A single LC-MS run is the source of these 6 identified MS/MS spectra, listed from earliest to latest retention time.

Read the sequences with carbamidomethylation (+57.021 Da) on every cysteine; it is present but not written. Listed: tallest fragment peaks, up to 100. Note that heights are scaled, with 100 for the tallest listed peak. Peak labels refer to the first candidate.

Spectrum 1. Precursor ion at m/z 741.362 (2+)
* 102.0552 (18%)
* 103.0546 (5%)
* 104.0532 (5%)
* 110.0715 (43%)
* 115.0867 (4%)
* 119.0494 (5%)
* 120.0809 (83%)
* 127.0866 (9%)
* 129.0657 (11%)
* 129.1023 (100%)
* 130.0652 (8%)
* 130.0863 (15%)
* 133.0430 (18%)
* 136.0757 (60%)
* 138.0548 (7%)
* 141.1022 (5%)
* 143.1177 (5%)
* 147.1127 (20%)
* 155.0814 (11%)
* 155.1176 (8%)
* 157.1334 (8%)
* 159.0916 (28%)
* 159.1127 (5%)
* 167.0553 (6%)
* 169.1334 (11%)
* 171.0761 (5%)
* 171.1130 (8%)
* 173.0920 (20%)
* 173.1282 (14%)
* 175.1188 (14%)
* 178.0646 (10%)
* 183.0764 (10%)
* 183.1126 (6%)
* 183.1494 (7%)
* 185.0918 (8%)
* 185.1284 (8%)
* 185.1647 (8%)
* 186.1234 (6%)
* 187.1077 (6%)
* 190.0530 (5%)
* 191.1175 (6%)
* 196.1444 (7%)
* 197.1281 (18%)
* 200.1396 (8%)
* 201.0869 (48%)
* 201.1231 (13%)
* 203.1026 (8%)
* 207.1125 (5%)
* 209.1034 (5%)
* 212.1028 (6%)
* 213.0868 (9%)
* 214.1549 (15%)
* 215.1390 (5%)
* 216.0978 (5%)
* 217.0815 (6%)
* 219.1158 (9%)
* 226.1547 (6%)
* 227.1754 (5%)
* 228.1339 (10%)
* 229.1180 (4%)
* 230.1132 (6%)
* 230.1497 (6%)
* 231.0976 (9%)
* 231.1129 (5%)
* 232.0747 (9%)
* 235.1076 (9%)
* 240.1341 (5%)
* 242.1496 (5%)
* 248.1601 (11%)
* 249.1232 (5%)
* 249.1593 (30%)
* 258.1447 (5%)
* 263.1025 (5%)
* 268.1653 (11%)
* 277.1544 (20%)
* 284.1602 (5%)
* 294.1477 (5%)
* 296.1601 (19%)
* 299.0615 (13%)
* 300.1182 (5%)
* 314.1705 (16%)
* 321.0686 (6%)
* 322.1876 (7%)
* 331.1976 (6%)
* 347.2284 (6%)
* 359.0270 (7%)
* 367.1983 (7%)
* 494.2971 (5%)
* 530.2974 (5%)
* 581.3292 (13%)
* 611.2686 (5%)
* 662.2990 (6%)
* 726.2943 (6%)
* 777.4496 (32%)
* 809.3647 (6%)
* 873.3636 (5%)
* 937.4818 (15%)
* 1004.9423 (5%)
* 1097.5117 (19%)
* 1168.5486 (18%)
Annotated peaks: 147.1127 -> y(1) | 248.1601 -> y(2) | 347.2284 -> y(3) | 494.2971 -> y(4) | 581.3292 -> y(5) | 777.4496 -> y(7) | 937.4818 -> y(8) | 1097.5117 -> y(9) | 1168.5486 -> y(10) | 201.0869 -> b(2) | 314.1705 -> b(3) | 129.1023 -> y(1)-H2O | 130.0863 -> y(1)-NH3 | 230.1497 -> y(2)-H2O | 183.0764 -> b(2)-H2O | 296.1601 -> b(3)-H2O | 367.1983 -> b(4)-H2O | 102.0552 -> a(1) | 173.0920 -> a(2) | 284.1602 -> int(PVS) | 530.2974 -> int(PVSFV) | 120.0809 -> immonium F | 133.0430 -> immonium C(cam)
Plausible peptides: {"EALACCPVSFVTK": 0.99}
Formula: C64H104N16O20S2; Bonds covered: 10 of 12; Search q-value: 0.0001; Organism: Roseburia intestinalis

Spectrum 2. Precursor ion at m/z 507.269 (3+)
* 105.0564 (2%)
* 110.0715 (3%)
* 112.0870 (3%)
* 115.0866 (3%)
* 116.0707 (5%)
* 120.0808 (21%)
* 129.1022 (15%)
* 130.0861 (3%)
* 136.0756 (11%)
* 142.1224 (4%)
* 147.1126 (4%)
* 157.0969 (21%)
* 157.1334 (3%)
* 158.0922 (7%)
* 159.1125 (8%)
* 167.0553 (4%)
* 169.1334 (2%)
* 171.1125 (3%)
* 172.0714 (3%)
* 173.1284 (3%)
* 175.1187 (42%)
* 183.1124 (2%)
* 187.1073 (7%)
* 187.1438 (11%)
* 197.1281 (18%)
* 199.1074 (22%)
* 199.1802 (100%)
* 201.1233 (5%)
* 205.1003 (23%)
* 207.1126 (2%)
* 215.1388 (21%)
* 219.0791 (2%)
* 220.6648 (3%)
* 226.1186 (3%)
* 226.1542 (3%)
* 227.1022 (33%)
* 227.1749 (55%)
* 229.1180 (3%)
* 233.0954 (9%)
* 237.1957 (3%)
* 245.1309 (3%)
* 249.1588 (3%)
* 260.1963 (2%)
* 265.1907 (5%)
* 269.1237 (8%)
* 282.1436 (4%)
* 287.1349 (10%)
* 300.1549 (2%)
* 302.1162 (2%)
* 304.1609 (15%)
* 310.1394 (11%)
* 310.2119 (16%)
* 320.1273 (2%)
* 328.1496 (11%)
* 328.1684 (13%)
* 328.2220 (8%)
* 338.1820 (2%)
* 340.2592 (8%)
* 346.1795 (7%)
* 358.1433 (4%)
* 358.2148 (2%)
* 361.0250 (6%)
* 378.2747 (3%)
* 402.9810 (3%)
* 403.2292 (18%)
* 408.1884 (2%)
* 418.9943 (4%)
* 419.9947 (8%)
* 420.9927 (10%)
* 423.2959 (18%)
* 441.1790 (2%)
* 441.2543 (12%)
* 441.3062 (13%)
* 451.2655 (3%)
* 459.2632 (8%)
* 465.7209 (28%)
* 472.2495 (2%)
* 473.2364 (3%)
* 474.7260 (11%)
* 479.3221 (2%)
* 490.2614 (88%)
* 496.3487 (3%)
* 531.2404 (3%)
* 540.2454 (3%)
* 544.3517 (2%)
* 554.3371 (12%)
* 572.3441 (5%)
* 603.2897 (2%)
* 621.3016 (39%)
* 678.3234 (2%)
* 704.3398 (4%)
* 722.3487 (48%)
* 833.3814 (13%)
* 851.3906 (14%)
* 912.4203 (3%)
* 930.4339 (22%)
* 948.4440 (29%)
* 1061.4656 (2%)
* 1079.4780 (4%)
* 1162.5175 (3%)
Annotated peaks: 175.1187 -> y(1) | 304.1609 -> y(2) | 403.2292 -> y(3) | 490.2614 -> y(4) | 621.3016 -> y(5) | 722.3487 -> y(6) | 851.3906 -> y(7) | 948.4440 -> y(8) | 474.7260 -> y(8)++ | 1079.4780 -> y(9) | 540.2454 -> y(9)++ | 227.1749 -> b(2) | 340.2592 -> b(3) | 441.3062 -> b(4) | 572.3441 -> b(5) | 158.0922 -> y(1)-NH3 | 287.1349 -> y(2)-NH3 | 472.2495 -> y(4)-H2O | 473.2364 -> y(4)-NH3 | 603.2897 -> y(5)-H2O | 704.3398 -> y(6)-H2O | 833.3814 -> y(7)-H2O | 930.4339 -> y(8)-H2O | 465.7209 -> y(8)-H2O++ | 1061.4656 -> y(9)-H2O | 531.2404 -> y(9)-H2O++ | 1162.5175 -> y(10)-H2O | 423.2959 -> b(4)-H2O | 554.3371 -> b(5)-H2O | 199.1802 -> a(2) | 544.3517 -> a(5) | 159.1125 -> int(SV-CO) | 187.1073 -> int(SV) | 187.1438 -> int(LT-CO) | 197.1281 -> int(LT-H2O) | 199.1074 -> int(PE-CO) | 201.1233 -> int(VE-CO) | 205.1003 -> int(TM-CO) | 215.1388 -> int(LT) | 219.0791 -> int(MS) | 227.1022 -> int(PE) | 229.1180 -> int(VE) | 233.0954 -> int(TM) | 302.1162 -> int(TMS-H2O) | 310.1394 -> int(PET-H2O) | 310.2119 -> int(ILT-H2O) | 320.1273 -> int(TMS) | 328.1496 -> int(PET) | 328.1684 -> int(LTM-H2O) | 328.2220 -> int(ILT) | 346.1795 -> int(LTM) | 358.1433 -> int(MPE) | 459.2632 -> int(ILTM) | 112.0870 -> immonium R-NH3
Plausible peptides: {"IILTMPETMSVER": 0.99}
Formula: C65H114N16O21S2; Bonds covered: 11 of 12; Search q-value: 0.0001; Organism: Roseburia intestinalis

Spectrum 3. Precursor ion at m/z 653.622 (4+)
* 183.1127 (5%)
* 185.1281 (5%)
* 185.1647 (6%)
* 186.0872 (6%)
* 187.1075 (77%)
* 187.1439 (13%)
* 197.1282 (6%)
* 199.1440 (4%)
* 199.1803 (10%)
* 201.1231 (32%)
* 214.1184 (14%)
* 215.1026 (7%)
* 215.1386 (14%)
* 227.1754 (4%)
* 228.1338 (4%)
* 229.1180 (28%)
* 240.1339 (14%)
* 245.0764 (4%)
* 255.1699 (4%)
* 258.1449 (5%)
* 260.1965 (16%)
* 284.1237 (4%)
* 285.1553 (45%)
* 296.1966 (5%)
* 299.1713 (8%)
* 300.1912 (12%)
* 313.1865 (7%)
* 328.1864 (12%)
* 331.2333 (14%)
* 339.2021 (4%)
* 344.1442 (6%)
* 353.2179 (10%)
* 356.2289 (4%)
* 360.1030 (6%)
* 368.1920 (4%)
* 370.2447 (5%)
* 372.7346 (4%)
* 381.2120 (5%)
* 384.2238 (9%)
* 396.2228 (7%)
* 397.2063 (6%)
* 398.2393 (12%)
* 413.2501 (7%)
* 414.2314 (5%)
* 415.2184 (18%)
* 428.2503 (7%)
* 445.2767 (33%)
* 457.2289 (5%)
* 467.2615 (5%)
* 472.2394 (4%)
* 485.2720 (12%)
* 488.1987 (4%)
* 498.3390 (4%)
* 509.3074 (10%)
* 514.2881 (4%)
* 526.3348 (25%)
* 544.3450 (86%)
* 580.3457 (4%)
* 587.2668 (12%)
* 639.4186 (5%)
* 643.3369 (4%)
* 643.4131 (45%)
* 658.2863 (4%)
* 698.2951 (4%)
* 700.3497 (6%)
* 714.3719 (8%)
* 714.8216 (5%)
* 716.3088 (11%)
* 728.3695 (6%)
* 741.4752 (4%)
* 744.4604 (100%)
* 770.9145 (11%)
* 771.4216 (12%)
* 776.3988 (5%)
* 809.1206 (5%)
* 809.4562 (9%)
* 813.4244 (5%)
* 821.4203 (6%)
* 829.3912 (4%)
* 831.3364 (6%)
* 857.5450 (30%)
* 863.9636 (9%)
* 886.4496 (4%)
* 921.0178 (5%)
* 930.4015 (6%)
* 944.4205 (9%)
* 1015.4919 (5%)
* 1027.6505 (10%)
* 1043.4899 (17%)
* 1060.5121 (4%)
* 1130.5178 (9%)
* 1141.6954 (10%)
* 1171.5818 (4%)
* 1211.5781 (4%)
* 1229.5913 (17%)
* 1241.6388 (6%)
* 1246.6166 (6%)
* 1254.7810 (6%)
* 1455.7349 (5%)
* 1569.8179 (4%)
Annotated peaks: 260.1965 -> y(2) | 331.2333 -> y(3) | 445.2767 -> y(4) | 544.3450 -> y(5) | 643.4131 -> y(6) | 744.4604 -> y(7) | 372.7346 -> y(7)++ | 857.5450 -> y(8) | 1027.6505 -> y(10) | 1141.6954 -> y(11) | 1254.7810 -> y(12) | 741.4752 -> y(14)++ | 921.0178 -> y(17)++ | 809.1206 -> y(22)+++ | 187.1075 -> b(2) | 300.1912 -> b(3) | 415.2184 -> b(4) | 514.2881 -> b(5) | 771.4216 -> b(7) | 886.4496 -> b(8) | 1015.4919 -> b(9) | 1130.5178 -> b(10) | 1229.5913 -> b(11) | 821.4203 -> b(15)++ | 428.2503 -> y(4)-NH3 | 397.2063 -> b(4)-H2O | 1211.5781 -> b(11)-H2O | 183.1127 -> int(TV-H2O) | 185.1281 -> int(AL) | 186.0872 -> int(NA) | 187.1439 -> int(IT-CO) | 197.1282 -> int(IT-H2O) | 199.1440 -> int(VV) | 199.1803 -> int(LI-CO) | 201.1231 -> int(TV) | 214.1184 -> int(VN) | 215.1026 -> int(DV) | 215.1386 -> int(IT) | 227.1754 -> int(LI) | 228.1338 -> int(LN) | 229.1180 -> int(ID) | 240.1339 -> int(EK-H2O) | 245.0764 -> int(DE) | 258.1449 -> int(EK) | 285.1553 -> int(LNG) | 299.1713 -> int(NAL) | 313.1865 -> int(VVN) | 328.1864 -> int(VID) | 344.1442 -> int(DVE) | 356.2289 -> int(KLN) | 360.1030 -> int(DED) | 384.2238 -> int(VVNA) | 398.2393 -> int(LNGL) | 413.2501 -> int(KLNG) | 414.2314 -> int(TVVN) | 457.2289 -> int(IDVE) | 472.2394 -> int(DVEK) | 488.1987 -> int(KDED) | 809.4562 -> y(22)+++ isotope
Plausible peptides: {"SVIDVEKDEDVKLNGLITVVNALK": 0.99}
Formula: C115H199N29O39; Bonds covered: 20 of 23; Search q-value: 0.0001

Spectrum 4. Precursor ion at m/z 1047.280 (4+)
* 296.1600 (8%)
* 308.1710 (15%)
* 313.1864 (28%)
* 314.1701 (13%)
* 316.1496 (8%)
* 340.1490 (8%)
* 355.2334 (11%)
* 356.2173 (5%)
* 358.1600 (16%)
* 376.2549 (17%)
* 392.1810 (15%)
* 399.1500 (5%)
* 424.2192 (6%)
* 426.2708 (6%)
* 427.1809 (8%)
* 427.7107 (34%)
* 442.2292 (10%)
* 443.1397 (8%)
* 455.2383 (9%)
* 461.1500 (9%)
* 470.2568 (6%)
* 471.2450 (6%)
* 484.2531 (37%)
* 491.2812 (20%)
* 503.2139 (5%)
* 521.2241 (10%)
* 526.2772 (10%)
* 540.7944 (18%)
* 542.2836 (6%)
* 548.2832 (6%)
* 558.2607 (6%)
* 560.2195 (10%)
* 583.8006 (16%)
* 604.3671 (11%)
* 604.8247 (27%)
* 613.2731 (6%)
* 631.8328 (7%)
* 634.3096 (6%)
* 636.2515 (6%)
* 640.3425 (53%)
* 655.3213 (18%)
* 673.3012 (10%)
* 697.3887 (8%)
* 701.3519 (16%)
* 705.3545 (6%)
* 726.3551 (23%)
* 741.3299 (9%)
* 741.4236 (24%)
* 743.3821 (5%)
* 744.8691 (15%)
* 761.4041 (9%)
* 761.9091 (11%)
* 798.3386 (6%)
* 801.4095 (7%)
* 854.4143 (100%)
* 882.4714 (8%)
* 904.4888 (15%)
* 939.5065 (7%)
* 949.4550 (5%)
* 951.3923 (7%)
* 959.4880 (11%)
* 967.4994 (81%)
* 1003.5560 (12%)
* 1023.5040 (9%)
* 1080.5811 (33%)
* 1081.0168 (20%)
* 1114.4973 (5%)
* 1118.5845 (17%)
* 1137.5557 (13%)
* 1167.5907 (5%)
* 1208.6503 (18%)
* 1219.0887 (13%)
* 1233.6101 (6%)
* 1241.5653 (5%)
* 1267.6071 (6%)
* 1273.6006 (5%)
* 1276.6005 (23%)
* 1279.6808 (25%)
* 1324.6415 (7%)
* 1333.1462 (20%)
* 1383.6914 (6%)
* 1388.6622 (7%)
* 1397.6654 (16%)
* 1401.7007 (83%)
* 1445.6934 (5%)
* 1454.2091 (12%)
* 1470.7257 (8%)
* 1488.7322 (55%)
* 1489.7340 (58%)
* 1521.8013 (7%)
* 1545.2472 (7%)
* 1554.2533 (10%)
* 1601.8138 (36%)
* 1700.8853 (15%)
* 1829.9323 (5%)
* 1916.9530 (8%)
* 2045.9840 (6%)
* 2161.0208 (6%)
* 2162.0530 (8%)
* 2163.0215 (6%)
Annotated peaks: 376.2549 -> y(3) | 491.2812 -> y(4) | 604.3671 -> y(5) | 741.4236 -> y(6) | 904.4888 -> y(7) | 1003.5560 -> y(8) | 1118.5845 -> y(9) | 1233.6101 -> y(10) | 1401.7007 -> y(12) | 701.3519 -> y(12)++ | 1488.7322 -> y(13) | 744.8691 -> y(13)++ | 1601.8138 -> y(14) | 801.4095 -> y(14)++ | 1700.8853 -> y(15) | 1829.9323 -> y(16) | 1916.9530 -> y(17) | 2045.9840 -> y(18) | 1023.5040 -> y(18)++ | 2161.0208 -> y(19) | 1081.0168 -> y(19)++ | 1137.5557 -> y(20)++ | 1219.0887 -> y(21)++ | 1276.6005 -> y(22)++ | 1333.1462 -> y(23)++ | 1397.6654 -> y(24)++ | 1454.2091 -> y(25)++ | 1489.7340 -> y(26)++ | 308.1710 -> b(3) | 455.2383 -> b(4) | 526.2772 -> b(5) | 655.3213 -> b(6) | 726.3551 -> b(7) | 854.4143 -> b(8) | 427.7107 -> b(8)++ | 967.4994 -> b(9) | 484.2531 -> b(9)++ | 1080.5811 -> b(10) | 540.7944 -> b(10)++ | 1208.6503 -> b(11) | 604.8247 -> b(11)++ | 1279.6808 -> b(12) | 640.3425 -> b(12)++ | 1521.8013 -> b(14) | 761.4041 -> b(14)++ | 1383.6914 -> y(12)-H2O | 1470.7257 -> y(13)-H2O | 1267.6071 -> y(22)-H2O++ | 1324.6415 -> y(23)-NH3++ | 1388.6622 -> y(24)-H2O++ | 1445.6934 -> y(25)-NH3++ | 1545.2472 -> y(27)-NH3++ | 631.8328 -> b(12)-NH3++ | 939.5065 -> a(9) | 296.1600 -> int(ALE-H2O) | 313.1864 -> int(AQI) | 314.1701 -> int(ALE) | 316.1496 -> int(SEV) | 340.1490 -> int(EID-H2O) | 355.2334 -> int(QIL) | 356.2173 -> int(LEI) | 358.1600 -> int(EID) | 392.1810 -> int(IDY) | 399.1500 -> int(PADD) | 426.2708 -> int(AQIL) | 442.2292 -> int(EAQI) | 461.1500 -> int(DESE) | 471.2450 -> int(LEID) | 521.2241 -> int(EIDY) | 761.9091 -> b(14)++ isotope
Plausible peptides: {"IGHFAEAQILQALEIDYIDESEVLSPADDVYHIDKTK": 0.99}
Formula: C188H289N45O63; Bonds covered: 31 of 36; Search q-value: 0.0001; Organism: Roseburia intestinalis

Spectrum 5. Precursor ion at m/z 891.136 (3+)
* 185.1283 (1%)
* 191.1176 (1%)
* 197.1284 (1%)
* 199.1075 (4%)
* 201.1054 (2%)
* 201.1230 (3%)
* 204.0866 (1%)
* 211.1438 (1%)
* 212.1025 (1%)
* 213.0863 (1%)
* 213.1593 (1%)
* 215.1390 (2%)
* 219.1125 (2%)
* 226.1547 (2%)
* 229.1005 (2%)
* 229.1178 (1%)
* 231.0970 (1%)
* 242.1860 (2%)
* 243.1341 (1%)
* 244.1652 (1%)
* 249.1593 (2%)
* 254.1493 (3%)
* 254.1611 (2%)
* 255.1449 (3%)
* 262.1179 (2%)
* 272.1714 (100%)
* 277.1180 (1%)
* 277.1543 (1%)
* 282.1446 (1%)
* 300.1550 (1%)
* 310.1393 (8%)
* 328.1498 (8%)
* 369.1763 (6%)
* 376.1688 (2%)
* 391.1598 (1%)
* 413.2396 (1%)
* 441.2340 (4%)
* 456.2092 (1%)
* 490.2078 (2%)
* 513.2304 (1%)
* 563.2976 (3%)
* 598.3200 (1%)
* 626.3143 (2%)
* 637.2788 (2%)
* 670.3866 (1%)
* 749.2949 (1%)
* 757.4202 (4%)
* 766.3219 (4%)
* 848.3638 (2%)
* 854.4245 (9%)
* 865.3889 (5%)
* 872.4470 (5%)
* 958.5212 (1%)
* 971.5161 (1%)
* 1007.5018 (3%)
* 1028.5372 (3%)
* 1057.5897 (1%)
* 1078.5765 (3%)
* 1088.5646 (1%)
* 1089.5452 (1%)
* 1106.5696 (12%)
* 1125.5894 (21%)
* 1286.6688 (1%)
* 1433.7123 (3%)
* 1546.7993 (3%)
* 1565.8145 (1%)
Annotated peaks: 272.1714 -> y(2) | 670.3866 -> y(6) | 757.4202 -> y(7) | 872.4470 -> y(8) | 971.5161 -> y(9) | 1028.5372 -> y(10) | 1125.5894 -> y(11) | 563.2976 -> y(11)++ | 1565.8145 -> y(15) | 242.1860 -> b(2) | 1007.5018 -> b(8) | 1106.5696 -> b(9) | 1433.7123 -> b(12) | 1546.7993 -> b(13) | 254.1611 -> y(2)-H2O | 255.1449 -> y(2)-NH3 | 1088.5646 -> b(9)-H2O | 1089.5452 -> b(9)-NH3 | 1286.6688 -> b(11)-H2O | 1078.5765 -> a(9) | 197.1284 -> int(VP) | 199.1075 -> int(PT) | 201.1054 -> int(PM-CO) | 201.1230 -> int(EV-CO) | 211.1438 -> int(IP) | 213.0863 -> int(DP) | 215.1390 -> int(EL-CO) | 229.1005 -> int(PM) | 229.1178 -> int(EV) | 231.0970 -> int(TE) | 243.1341 -> int(EL) | 254.1493 -> int(PGV) | 262.1179 -> int(FN) | 277.1180 -> int(FE) | 310.1393 -> int(PTE-H2O) | 328.1498 -> int(PTE) | 369.1763 -> int(PGVD) | 376.1688 -> int(PMF) | 391.1598 -> int(NFE) | 441.2340 -> int(PTEL) | 456.2092 -> int(PGVDS) | 490.2078 -> int(PMFN) | 513.2304 -> int(PGVDSG) | 637.2788 -> int(PMFNF) | 766.3219 -> int(PMFNFE)
Plausible peptides: {"KIPMFNFEVPTELPGVDSGILDPR": 0.90}
Formula: C122H191N29O36S; Bonds covered: 11 of 23; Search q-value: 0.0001; Organism: Roseburia intestinalis

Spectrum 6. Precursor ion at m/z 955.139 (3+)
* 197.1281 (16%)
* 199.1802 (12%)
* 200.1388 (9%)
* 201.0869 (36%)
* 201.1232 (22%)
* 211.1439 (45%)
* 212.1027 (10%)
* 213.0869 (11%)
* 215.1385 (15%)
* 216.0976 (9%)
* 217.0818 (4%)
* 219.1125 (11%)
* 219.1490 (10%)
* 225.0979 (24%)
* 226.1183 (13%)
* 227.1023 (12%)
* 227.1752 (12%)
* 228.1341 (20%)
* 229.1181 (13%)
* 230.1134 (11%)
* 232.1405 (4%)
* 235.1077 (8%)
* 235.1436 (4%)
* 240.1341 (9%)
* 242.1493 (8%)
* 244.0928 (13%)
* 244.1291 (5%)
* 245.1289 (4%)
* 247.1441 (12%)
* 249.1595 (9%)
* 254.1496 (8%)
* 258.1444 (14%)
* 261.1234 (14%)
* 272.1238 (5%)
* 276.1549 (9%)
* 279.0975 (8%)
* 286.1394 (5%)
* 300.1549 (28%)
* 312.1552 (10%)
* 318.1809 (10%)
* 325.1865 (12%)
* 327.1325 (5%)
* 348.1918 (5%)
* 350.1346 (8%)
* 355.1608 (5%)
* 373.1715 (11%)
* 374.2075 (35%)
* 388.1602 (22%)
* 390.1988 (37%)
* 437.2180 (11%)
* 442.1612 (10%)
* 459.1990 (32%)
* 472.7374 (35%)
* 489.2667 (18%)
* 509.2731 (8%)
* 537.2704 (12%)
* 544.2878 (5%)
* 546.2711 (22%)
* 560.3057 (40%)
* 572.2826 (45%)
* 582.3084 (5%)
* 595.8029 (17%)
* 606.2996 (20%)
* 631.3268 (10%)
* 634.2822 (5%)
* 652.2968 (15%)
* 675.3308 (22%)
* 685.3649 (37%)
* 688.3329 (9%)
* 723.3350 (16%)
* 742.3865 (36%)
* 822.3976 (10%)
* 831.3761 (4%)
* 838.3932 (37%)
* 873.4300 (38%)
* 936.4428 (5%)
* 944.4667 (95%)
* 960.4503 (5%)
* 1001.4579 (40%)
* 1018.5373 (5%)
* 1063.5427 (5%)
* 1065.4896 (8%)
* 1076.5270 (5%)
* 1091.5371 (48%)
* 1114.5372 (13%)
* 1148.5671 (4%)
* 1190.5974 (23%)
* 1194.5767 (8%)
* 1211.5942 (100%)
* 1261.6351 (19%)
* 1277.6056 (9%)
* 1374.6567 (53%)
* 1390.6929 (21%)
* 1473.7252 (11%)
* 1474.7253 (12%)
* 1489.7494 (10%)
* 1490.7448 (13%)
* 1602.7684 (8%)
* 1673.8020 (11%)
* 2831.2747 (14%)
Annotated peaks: 276.1549 -> y(2) | 390.1988 -> y(3) | 489.2667 -> y(4) | 560.3057 -> y(5) | 675.3308 -> y(6) | 838.3932 -> y(7) | 1001.4579 -> y(8) | 1114.5372 -> y(9) | 1211.5942 -> y(10) | 606.2996 -> y(10)++ | 1374.6567 -> y(11) | 1473.7252 -> y(12) | 1602.7684 -> y(13) | 1673.8020 -> y(14) | 225.0979 -> b(2) | 388.1602 -> b(3) | 459.1990 -> b(4) | 572.2826 -> b(5) | 685.3649 -> b(6) | 742.3865 -> b(7) | 873.4300 -> b(8) | 437.2180 -> b(8)++ | 944.4667 -> b(9) | 472.7374 -> b(9)++ | 1091.5371 -> b(10) | 546.2711 -> b(10)++ | 1190.5974 -> b(11) | 595.8029 -> b(11)++ | 1261.6351 -> b(12) | 631.3268 -> b(12)++ | 1390.6929 -> b(13) | 1489.7494 -> b(14) | 258.1444 -> y(2)-H2O | 373.1715 -> y(3)-NH3 | 1194.5767 -> y(10)-NH3 | 537.2704 -> b(10)-H2O++ | 544.2878 -> a(5) | 1063.5427 -> a(10) | 199.1802 -> int(LI-CO) | 201.0869 -> int(AE) | 201.1232 -> int(EV-CO) | 211.1439 -> int(PL) | 216.0976 -> int(NE-CO) | 219.1125 -> int(AF) | 219.1490 -> int(FV-CO) | 227.1752 -> int(LI) | 229.1181 -> int(EV) | 235.1077 -> int(YA) | 244.0928 -> int(NE) | 247.1441 -> int(FV) | 261.1234 -> int(YP) | 279.0975 -> int(YD) | 286.1394 -> int(DAV) | 300.1549 -> int(VAE) | 318.1809 -> int(AFV) | 327.1325 -> int(YY) | 348.1918 -> int(YAL) | 350.1346 -> int(YDA) | 374.2075 -> int(YPL) | 442.1612 -> int(YYD) | 652.2968 -> int(PLYYD) | 723.3350 -> int(PLYYDA) | 1474.7253 -> y(12) isotope | 1490.7448 -> b(14) isotope
Plausible peptides: {"SHYALIGMAFVAEVYPLYYDAVNEK": 0.99}
Formula: C135H195N29O38S; Bonds covered: 22 of 24; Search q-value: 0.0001

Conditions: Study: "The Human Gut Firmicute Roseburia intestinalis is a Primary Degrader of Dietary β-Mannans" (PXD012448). Sampled organism(s): Roseburia intestinalis L1-82. Conditions of this sample: strain: L1-82; genome: PRJNA30005; medium: YCFA with 0.5% glucose; time: mid-exponential phase. Protein cleavage by trypsin. Mass spectrometer: Q Exactive. Fragmentation method: HCD.